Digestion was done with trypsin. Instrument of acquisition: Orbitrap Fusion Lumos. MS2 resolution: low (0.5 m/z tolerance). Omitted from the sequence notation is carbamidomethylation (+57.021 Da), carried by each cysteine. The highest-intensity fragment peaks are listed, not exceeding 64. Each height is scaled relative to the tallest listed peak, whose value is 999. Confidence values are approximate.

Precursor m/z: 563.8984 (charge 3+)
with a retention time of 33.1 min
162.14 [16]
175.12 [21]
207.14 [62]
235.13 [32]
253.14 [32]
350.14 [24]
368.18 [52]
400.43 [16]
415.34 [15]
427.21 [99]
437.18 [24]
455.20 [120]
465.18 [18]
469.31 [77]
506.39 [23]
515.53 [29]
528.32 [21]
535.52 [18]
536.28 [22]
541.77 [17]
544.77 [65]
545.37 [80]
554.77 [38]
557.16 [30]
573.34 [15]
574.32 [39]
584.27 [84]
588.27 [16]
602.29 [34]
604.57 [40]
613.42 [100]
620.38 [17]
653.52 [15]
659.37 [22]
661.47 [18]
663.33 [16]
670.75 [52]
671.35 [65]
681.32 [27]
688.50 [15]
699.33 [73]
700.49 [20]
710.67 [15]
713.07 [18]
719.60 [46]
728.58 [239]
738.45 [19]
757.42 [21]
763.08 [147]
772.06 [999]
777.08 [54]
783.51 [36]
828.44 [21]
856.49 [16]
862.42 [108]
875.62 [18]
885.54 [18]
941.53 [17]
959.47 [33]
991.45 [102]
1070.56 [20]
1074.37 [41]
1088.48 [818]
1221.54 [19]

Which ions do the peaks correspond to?
175.12 [y1], 207.14 [a2], 235.13 [b2], 437.18 [a4], 465.18 [b4], 469.31 [y3], 584.27 [y4 or b5-18], 602.29 [b5], 613.42 [y9(2+)], 670.75 [y10(2+)], 728.58 [y11(2+)], 763.08 [y12-18(2+)], 772.06 [y12(2+)], 828.44 [b7], 862.42 [y6], 991.45 [y7 or b8], 1070.56 [y8-18], 1088.48 [y8]

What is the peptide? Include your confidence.
FSDDHPEYDDFFR
Match confidence: near certain

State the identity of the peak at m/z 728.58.
The ion observed at m/z 728.58 is y11(2+). It represents the last 11 residues (DDHPEYDDFFR), charge 2+.

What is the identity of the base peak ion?
You are looking at y12(2+) at m/z 772.06, which corresponds to the last 12 residues (SDDHPEYDDFFR), charge 2+.